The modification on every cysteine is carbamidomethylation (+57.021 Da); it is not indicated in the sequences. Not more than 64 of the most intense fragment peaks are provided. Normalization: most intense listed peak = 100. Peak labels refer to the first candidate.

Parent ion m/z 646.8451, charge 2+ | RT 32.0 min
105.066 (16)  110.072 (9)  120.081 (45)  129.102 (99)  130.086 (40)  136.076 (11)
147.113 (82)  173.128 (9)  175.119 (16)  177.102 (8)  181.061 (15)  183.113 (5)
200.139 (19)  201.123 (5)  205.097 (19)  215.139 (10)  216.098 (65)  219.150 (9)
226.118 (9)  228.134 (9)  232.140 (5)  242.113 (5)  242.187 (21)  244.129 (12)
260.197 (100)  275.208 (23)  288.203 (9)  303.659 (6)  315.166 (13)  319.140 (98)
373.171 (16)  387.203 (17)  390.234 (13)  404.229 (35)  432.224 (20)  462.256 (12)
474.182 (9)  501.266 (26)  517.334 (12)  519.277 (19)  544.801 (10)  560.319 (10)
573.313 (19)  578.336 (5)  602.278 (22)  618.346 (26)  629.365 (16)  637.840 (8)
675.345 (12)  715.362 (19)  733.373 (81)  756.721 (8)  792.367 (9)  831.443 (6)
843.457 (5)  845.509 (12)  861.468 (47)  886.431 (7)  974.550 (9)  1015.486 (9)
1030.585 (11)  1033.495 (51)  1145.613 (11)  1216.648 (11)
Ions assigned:
260.20	y2
129.10	y1-H2O
319.14	b3
147.11	y1
733.37	y7
1033.50	b10
861.47	y8
120.08	imm(F)
130.09	y1-NH3
404.23	a4
618.35	y6
242.19	y2-H2O
432.22	b4
715.36	y7-H2O
205.10	b2
200.14	int(NL-CO)
573.31	y11(2+)
244.13	int(KN(deam))
675.35	b6
462.26	y4
1145.61	y11
544.80	y10(2+)
560.32	b5
1015.49	b10-H2O
228.13	int(NL)
974.55	y9
637.84	precursor-H2O(2+)
177.10	a2
831.44	b8
843.46	y8-H2O
Proposed peptides:
- FGNLKN(deam)GVSDIK	98%
Mods: deamidation on N6 | Precursor error: -1.2 ppm | Bonds covered: 9 of 11 | Order not shown by the fragments: G7-V8, S9-D10

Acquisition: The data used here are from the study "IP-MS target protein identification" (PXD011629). Sample details: material: SDS-PAGE gel band of immunoprecipitate; treatment: immunoprecipitation with monoclonal antibody; extract: antibody pull-down, in-gel digest. Peptides were produced with trypsin as the protease. The peptide ions were fragmented by HCD.